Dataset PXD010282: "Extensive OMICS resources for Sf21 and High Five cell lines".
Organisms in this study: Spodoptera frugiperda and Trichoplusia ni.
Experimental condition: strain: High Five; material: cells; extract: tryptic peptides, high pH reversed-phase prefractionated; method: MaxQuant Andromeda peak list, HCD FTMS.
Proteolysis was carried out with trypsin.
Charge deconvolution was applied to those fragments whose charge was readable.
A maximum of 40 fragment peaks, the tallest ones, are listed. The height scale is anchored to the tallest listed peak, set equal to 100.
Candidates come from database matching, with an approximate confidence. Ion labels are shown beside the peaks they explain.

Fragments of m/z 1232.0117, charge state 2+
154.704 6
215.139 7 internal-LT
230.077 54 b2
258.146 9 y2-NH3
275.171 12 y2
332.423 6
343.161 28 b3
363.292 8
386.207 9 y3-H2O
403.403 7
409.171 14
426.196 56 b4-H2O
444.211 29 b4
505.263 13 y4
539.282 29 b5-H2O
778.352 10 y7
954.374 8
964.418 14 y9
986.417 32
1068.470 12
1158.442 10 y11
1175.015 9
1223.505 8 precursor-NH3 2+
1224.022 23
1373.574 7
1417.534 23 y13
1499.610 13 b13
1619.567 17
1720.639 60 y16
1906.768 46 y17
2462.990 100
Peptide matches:
1. DNLTLWTSDMQGDGESGETEQK with a sodium ion in place of a proton (+21.982 Da) (unlocalised) - 90%